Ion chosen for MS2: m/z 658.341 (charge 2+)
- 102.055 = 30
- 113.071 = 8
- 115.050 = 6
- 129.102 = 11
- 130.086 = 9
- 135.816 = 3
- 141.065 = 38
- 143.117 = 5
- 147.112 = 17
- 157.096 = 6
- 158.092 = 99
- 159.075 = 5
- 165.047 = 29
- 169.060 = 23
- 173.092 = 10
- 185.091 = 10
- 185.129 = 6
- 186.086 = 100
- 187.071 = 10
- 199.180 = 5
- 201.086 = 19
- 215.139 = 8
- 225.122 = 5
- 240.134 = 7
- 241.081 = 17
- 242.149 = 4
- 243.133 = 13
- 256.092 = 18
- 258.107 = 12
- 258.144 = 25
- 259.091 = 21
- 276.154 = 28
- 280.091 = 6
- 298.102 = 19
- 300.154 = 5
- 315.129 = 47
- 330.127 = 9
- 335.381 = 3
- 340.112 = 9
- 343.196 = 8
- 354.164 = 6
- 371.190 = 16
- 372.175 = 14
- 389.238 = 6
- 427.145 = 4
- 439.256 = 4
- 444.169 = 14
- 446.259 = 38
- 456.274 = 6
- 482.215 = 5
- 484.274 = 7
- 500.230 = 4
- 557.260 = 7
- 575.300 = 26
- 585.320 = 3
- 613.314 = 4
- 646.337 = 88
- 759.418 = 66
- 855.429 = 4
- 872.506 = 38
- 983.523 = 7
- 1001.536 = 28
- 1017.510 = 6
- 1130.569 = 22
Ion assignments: Imm-E 102.055; y(1)-H2O 129.102; y(1)-NH3 130.086; y(1) 147.112; a(2) 158.092; int. Q[+0.9840]G-CO 159.075; b(2)-NH3 169.060; int. AE-CO 173.092; int. IA 185.129; b(2) 186.086; int. Q[+0.9840]G 187.071; int. AE 201.086; int. EL-CO 215.139; int. EL-H2O 225.122; int. EE-H2O 241.081; int. EL 243.133; int. AQ[+0.9840]G 258.107; y(2)-H2O 258.144; int. EE 259.091; y(2) 276.154; b(3)-NH3 298.102; int. Q[+0.9840]GI 300.154; b(3) 315.129; int. AEE 330.127; int. EEL-H2O 354.164; int. IAQ[+0.9840]G 371.190; int. EEL 372.175; y(3) 389.238; b(4)-NH3 427.145; b(4) 444.169; y(4) 446.259; b(5) 557.260; y(5) 575.300; y(6) 646.337; y(7) 759.418; y(8) 872.506
Best hit: NAEELIAQ[+0.9840]GIEK [0.99]
Elemental formula: C56H94N14O22; Intensity explained: 77%; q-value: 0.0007; Observed mass: 1314.667 Da

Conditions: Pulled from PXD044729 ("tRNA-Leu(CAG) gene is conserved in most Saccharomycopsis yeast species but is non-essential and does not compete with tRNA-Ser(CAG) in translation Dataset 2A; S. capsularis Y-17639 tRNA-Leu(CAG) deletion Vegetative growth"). Source organism: Saccharomycopsis capsularis. Recorded for this sample: strain: NRRL Y-17639; genotype: tRNA-Leu(CAG) deletion; material: cells; medium: YPD agar; time: 3 days vegetative growth. enzyme=trypsin. Instrument: Q Exactive. Processing: isotope clusters collapsed and converted to charge 1; other peaks left as measured.